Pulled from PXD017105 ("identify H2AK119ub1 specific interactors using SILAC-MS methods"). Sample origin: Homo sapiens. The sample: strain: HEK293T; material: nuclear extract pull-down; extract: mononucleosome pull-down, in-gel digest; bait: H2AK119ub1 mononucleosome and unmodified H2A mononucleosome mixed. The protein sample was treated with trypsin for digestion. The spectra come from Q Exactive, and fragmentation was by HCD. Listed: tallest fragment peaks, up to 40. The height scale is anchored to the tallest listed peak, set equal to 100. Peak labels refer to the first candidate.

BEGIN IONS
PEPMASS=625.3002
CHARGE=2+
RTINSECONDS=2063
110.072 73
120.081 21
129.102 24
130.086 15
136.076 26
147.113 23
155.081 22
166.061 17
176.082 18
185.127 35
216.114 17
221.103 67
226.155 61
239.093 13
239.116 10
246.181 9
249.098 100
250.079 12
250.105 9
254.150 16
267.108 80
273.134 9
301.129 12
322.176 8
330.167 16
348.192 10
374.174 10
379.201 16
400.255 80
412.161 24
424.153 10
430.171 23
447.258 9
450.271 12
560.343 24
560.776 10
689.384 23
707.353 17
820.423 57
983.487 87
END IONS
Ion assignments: Imm-H at 110.072 | Imm-Y at 136.076 | y1 at 185.127 | a2 at 239.116 | b2-18 at 249.098 | b2 at 267.108 | internal-HY-28 at 273.134 | internal-HY at 301.129 | y2 at 348.192 | internal-MEL at 374.174 | b3-18 at 412.161 | internal-YME at 424.153 | b3 at 430.171 | y3 at 447.258 | y4 at 560.343 | y8^2 at 560.776 | y5 at 689.384 | y6 at 820.423 | y7 at 983.487
Call: EHYMELVYR(+10)
Confidence in the match: 0.99
Modified residues: a heavy SILAC label on R9
Elemental formula: C50[13C]6H82N10[15N]4O16S
Calculated mass: 1248.5837 Da
Share of listed intensity explained: 56%
Cleavages seen: 8 of 8
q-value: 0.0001
Species: Homo sapiens
Measured neutral mass: 1248.586 Da
Order not fixed by the main ion series: none